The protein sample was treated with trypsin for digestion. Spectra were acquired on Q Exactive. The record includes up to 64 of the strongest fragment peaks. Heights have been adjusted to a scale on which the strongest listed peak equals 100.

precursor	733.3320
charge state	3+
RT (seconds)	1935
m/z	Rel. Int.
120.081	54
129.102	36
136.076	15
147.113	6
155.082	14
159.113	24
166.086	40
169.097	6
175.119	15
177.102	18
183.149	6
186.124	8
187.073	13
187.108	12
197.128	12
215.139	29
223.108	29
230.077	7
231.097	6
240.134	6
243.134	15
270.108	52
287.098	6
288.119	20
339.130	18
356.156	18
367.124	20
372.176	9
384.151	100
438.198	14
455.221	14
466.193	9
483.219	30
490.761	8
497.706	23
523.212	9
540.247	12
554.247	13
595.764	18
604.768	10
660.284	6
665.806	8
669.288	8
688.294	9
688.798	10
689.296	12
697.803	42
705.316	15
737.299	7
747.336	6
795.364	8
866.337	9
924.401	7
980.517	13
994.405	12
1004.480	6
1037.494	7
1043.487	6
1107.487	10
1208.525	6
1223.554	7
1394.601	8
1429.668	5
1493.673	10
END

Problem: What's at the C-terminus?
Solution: Residue: phenylalanine (F).

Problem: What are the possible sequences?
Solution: SVEM[Oxidation]HHEQLTEGVPGDNVGF, 0.98

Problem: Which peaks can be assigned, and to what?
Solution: 120.081 (Imm-F), 159.113 (a_2), 166.086 (y_1), 169.097 (b_2-H2O), 187.108 (b_2), 223.108 (y_2), 270.108 (internal PGD), 287.098 (internal GDN), 288.119 (internal TEG), 384.151 (internal PGDN), 483.219 (internal PGDNV), 497.706 (b_8 2+), 554.247 (b_9 2+), 595.764 (b_10-H2O 2+), 604.768 (b_10 2+), 660.284 (b_11-H2O 2+), 669.288 (b_11 2+), 688.294 (y_7-NH3), 688.798 (b_12-H2O 2+), 689.296 (b_12-NH3 2+), 697.803 (b_12 2+), 705.316 (y_7), 737.299 (b_6), 747.336 (b_13 2+), 866.337 (b_7), 994.405 (b_8), 1043.487 (b_9-CH4SO), 1107.487 (b_9), 1208.525 (b_10), 1394.601 (b_12), 1429.668 (b_13-CH4SO), 1493.673 (b_13)

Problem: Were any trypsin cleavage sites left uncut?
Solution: The peptide contains none.

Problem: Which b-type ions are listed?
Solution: b2, b6, b7, b8, b9, b10, b11, b12 and b13.

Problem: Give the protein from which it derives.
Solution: Elongation factor 1-alpha (AA0117_g7114, A0A177DU31, Alternaria alternata), residues 288 to 307 (other genes whose proteins hold it: 7).